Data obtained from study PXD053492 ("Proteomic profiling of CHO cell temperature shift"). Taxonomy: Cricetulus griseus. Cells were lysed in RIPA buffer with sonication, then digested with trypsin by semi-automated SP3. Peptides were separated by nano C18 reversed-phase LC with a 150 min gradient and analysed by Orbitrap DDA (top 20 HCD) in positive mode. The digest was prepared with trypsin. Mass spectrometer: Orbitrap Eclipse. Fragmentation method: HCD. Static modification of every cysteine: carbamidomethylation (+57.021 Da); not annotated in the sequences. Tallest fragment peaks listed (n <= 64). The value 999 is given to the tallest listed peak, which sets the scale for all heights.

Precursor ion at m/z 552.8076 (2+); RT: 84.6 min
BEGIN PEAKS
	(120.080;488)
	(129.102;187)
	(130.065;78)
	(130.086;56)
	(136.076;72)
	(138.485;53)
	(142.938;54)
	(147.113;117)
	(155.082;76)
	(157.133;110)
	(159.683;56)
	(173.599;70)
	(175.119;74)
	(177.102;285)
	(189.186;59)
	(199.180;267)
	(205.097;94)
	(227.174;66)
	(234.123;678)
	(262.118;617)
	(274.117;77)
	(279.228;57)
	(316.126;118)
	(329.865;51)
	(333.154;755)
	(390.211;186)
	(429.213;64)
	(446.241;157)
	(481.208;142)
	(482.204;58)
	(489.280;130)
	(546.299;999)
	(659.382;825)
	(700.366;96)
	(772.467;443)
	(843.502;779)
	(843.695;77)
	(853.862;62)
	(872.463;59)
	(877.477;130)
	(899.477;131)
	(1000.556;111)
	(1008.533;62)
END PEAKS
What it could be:
1. NFALLGVGTGR, probability 0.99
Modifications: none; Mass error: -7.3 ppm; Matched intensity: 73%; Bonds covered: 7 of 10; Residues whose order the peaks leave open: N1-F2, G8-G10
Fragment annotation: y1 (175.119), y4 (390.211), y5 (489.280), y6 (546.299), y7 (659.382), y8 (772.467), y9 (843.502), b2 (262.118), b3 (333.154), b4 (446.241), b3-NH3 (316.126), b4-NH3 (429.213), a2 (234.123), internal LL-CO (199.180), internal LL (227.174), immonium F (120.080)